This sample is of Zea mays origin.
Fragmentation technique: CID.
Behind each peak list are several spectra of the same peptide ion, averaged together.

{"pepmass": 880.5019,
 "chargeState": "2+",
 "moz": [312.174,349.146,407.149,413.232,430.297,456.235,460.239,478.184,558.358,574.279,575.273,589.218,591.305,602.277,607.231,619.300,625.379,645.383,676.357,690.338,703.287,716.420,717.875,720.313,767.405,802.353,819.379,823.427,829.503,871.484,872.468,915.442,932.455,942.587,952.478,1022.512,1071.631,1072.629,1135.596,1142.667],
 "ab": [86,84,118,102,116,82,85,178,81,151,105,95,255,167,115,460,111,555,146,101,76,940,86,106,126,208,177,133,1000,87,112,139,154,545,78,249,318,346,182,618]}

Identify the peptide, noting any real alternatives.
LLVDAIIAQFHNIHR, probability 0.99

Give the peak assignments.
y2 312.174; internal DAII 413.232; b6 625.379; y5 676.357; y12++ 717.875; y13++ 767.405; y6 823.427; p-H2O++ 871.484; y8 1022.512; y9 1135.596

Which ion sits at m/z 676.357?
Identity of m/z 676.357: y5 - the last 5 residues (HNIHR), charge 1+.